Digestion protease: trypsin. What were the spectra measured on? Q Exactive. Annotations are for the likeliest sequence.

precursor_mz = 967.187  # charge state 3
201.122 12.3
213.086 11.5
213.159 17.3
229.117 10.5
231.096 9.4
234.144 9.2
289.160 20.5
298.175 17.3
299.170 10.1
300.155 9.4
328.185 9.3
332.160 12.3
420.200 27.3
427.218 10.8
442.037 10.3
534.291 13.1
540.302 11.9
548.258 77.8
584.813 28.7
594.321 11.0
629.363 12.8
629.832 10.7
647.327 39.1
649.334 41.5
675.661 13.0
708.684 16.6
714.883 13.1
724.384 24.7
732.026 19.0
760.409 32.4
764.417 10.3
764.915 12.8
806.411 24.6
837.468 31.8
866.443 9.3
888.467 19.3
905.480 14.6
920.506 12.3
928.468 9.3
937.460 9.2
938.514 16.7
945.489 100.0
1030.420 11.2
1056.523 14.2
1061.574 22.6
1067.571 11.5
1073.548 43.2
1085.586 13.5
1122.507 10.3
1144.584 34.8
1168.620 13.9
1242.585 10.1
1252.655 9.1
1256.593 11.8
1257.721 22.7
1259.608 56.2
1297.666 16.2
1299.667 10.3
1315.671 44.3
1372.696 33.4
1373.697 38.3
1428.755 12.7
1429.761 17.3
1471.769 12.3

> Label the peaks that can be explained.
201.122 internal-LD-CO | 213.086 internal-TE-H2O | 213.159 internal-LV | 229.117 internal-LD | 231.096 internal-TE | 289.160 y_2+ | 298.175 b_3+ | 299.170 internal-GQL | 300.155 internal-LDA | 328.185 internal-VLD | 420.200 y_3+ | 427.218 internal-LPSE | 540.302 internal-PSELL | 548.258 y_4+ | 647.327 y_5+ | 724.384 b_7+ | 760.409 y_6+ | 837.468 b_8+ | 888.467 y_7+ | 920.506 b_9-H2O+ | 928.468 y_8-NH3+ | 938.514 b_9+ | 945.489 y_8+ | 1056.523 y_9-NH3+ | 1067.571 b_10-H2O+ | 1073.548 y_9+ | 1085.586 b_10+ | 1144.584 y_10+ | 1168.620 b_11-H2O+ | 1242.585 y_11-NH3+ | 1259.608 y_11+ | 1297.666 b_12-H2O+ | 1315.671 b_12+ | 1372.696 y_12+ | 1373.697 y_12+ isotope | 1428.755 b_13+ | 1429.761 b_13+ isotope | 1471.769 y_13+

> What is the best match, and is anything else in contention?
#1 SPLPSELLTFTELVLDAQGQLVQMNR	good, 90%